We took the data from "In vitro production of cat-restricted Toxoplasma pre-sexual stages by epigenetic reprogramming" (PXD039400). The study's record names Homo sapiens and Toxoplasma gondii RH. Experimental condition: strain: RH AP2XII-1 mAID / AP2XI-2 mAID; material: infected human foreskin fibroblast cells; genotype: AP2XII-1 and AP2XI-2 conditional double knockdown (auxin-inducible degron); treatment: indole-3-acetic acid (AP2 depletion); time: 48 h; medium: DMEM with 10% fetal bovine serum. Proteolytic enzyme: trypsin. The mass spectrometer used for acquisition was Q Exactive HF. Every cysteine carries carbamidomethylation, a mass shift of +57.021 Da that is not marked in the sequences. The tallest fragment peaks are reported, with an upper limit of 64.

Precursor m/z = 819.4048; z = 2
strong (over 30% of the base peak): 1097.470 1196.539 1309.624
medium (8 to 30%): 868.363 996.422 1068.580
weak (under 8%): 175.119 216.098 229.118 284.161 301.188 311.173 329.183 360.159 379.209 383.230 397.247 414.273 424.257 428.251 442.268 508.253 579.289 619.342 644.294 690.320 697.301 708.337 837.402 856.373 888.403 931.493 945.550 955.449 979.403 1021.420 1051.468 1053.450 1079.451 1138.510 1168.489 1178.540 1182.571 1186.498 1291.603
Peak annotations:
175.119	y1 +R
379.209	y3 +GF
508.253	y4 +E
579.289	y5 +A
708.337	y6 +E
868.363	y7 +C
996.422	y8 +Q
1097.470	y9 +T
1196.539	y10 +V
1309.624	y11 +L
216.098	b3 +SGA
329.183	b4 +L
442.268	b5 +L
690.320	y6-18
979.403	y8-17
1079.451	y9-18
1291.603	y11-18
311.173	b4-18
424.257	b5-18
301.188	a4
414.273	a5
Best match: SGALLVTQCEAEGFR
Certainty: 99%
Calculated monoisotopic mass: 1636.7879 Da
Error: +4.4 ppm
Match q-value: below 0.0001
Precursor neutral mass: 1636.795 Da